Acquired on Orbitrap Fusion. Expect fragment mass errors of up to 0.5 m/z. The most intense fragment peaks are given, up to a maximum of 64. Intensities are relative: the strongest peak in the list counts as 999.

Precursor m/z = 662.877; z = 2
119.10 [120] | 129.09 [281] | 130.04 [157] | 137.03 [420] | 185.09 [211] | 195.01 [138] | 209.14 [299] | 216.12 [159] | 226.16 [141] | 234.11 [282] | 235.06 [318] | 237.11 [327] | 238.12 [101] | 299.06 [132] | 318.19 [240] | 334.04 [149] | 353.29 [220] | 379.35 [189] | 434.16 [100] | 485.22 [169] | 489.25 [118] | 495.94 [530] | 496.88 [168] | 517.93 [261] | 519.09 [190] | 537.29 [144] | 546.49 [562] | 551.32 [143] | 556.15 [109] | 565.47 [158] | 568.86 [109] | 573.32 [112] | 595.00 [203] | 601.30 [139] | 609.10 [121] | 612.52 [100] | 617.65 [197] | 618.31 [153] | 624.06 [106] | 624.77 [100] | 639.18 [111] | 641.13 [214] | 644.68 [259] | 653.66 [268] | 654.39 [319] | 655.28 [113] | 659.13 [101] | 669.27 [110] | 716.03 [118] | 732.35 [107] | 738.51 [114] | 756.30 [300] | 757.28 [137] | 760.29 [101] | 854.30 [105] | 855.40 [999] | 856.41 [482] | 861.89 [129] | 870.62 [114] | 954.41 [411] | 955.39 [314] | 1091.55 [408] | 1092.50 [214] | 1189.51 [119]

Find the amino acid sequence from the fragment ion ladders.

The precursor at m/z 662.877, charge 2+, has a neutral mass of 1323.739 Da.

y series, reading in from the C-terminus, initial value water plus a proton (19.018):
y(n) 185.09: +166.07 = an unresolved gap
y(n) 299.06: +113.97 = N
y(n) 485.22: +186.16 = a gap, perhaps W, or A + D, or E + G, or S + V
y(n) 556.15: +70.93 = A
y(n) 655.28: +99.13 = V
y(n) 756.30: +101.02 = T
y(n) 855.40: +99.10 = V
y(n) 954.41: +99.01 = V
y(n) 1091.55: +137.14 = H
From the final y ion to the full peptide (MH+): 233.20 = an unresolved gap

These singly charged ions give only part of the sequence: <gap 233.20>HVVTVA<gap 186.16>N<gap 166.07>.

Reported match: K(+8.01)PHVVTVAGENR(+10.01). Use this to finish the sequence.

- K(+8.01)P: calculated 233.162, observed 233.20
- GE: calculated 186.064, observed 186.16
- R(+10.01): calculated 166.109, observed 166.07
The peptide's calculated mass is 1323.738 Da.

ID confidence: 99%
Peak identities: y(1) at 185.09; y(2) at 299.06; y(4) at 485.22; y(5) at 556.15; y(6) at 655.28; y(7) at 756.30; y(8) at 855.40; y(9) at 954.41; y(10) at 1091.55; y(10)^2+ at 546.49; y(11)^2+ at 595.00; b(2) at 234.11; b(2)-H2O at 216.12; b(5)-H2O at 551.32; y(7) iso1 at 757.28; y(8) iso1 at 856.41; y(9) iso1 at 955.39; y(10) iso1 at 1092.50